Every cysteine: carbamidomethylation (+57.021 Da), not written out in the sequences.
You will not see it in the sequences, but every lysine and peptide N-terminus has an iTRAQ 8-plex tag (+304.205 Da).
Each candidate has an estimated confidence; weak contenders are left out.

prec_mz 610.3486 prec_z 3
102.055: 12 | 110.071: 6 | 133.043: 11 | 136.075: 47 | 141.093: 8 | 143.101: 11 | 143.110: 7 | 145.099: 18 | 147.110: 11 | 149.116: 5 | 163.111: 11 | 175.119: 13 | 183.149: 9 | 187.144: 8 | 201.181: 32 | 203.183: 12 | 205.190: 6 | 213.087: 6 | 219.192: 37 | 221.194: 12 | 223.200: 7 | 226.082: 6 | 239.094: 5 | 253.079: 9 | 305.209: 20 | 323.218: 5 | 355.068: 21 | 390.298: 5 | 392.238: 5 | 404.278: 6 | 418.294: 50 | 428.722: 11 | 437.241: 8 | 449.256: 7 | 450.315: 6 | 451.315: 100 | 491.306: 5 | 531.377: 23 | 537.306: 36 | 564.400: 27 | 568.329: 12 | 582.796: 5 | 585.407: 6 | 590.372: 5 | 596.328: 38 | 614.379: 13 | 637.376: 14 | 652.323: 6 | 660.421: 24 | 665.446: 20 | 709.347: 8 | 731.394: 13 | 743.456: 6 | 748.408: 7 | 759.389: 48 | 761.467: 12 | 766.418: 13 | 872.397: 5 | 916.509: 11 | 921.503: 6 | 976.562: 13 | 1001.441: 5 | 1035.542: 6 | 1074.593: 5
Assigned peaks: y1 = 451.32 | y2 = 564.40 | y3 = 665.45 | b1 = 418.29 | b2 = 531.38 | b3 = 660.42 | b4 = 761.47 | b5 = 921.50 | b6 = 1035.54 | b4-18 = 743.46 | a1 = 390.30 | immonium E = 102.06 | immonium C(cam) = 133.04 | cleaved tag = 305.21
Ranked matches: {"ILETCNETIK": "confident"}
Calculated monoisotopic mass: 1828.0226 Da | Precursor mass error: +0.8 ppm | Cleavages seen: 9 of 9 | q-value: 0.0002 | Observed mass: 1828.024 Da | Residues the ladder does not order: none

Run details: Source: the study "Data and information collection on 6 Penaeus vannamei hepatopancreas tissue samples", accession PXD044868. Organism of origin: Penaeus vannamei. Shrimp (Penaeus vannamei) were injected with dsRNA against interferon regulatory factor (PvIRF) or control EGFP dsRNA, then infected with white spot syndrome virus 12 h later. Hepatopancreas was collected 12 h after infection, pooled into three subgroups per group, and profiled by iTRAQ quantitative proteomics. The sample: material: hepatopancreas; treatment: white spot syndrome virus infection; time: 12 h post infection. Cleavage enzyme: trypsin. Source instrument: Q Exactive HF.